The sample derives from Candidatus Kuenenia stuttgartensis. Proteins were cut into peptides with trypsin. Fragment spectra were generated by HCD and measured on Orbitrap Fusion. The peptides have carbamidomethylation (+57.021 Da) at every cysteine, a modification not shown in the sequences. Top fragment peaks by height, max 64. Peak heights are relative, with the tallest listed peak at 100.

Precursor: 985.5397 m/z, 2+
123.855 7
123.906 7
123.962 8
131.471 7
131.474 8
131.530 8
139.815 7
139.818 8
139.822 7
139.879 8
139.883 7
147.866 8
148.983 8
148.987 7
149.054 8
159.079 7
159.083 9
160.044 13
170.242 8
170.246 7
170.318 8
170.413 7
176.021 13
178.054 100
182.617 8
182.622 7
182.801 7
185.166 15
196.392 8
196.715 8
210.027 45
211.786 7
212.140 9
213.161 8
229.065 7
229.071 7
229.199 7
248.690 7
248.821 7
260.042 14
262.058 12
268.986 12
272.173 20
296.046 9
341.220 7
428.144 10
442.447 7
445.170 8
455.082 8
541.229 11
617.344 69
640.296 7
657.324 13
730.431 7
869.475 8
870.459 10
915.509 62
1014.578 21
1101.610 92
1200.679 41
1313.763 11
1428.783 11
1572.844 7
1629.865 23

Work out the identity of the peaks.
y2 at 272.173; y5 at 617.344; y6 at 730.431; y8 at 915.509; y9 at 1014.578; y10 at 1101.610; y11 at 1200.679; y12 at 1313.763; y13 at 1428.783; y15 at 1572.844; y16 at 1629.865; b2 at 213.161; b3 at 341.220; b7 at 657.324; b9 at 869.475; y17-H2O^2 at 870.459; b7-NH3 at 640.296; a2 at 185.166

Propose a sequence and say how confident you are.
IVQGGSDLVSVGQLPFTPR
Reliability: very high
Other possibilities: none found

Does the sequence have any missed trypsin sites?
None present.

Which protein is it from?
Chaperone protein ClpB (clpC, Q1Q1E8, Kuenenia stuttgartiensis), residues 66 to 84.

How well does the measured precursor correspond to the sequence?
The error is +0.8 ppm, given a calculated m/z of 985.5389.